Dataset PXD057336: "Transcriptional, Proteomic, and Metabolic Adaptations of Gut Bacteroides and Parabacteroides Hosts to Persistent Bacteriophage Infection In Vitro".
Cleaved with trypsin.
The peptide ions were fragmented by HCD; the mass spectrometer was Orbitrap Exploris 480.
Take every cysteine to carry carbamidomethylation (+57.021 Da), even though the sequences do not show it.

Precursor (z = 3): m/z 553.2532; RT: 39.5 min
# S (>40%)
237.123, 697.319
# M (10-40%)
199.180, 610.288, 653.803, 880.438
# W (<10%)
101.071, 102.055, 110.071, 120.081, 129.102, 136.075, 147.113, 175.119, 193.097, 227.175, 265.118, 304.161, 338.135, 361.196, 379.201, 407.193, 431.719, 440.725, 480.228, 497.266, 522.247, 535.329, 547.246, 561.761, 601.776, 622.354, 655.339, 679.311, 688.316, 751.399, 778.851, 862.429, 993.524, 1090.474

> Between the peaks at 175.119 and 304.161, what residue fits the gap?
The step is 129.042; glutamate (E) has residue mass 129.043 and matches it.

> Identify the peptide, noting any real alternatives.
TYSSPYSDRAPEER
Reliability: firm
Lower-ranked matches: none found

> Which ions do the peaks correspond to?
102.055 immonium E | 136.075 immonium Y | 175.119 y(1) | 237.123 a(2) | 265.118 b(2) | 304.161 y(2) | 338.135 int. YSS | 379.201 y(6)++ | 480.228 y(8)++ | 547.246 p-H2O+++ | 561.761 y(9)++ | 601.776 y(10)-NH3++ | 610.288 y(10)++ | 653.803 y(11)++ | 688.316 y(12)-H2O++ | 697.319 y(12)++ | 778.851 y(13)++
Another precursor seems to contribute: LLEESPYKK (2+), giving 147.113 y(1) | 227.175 b(2) | 622.354 y(5) | 751.399 y(6) | 880.438 y(7) | 993.524 y(8)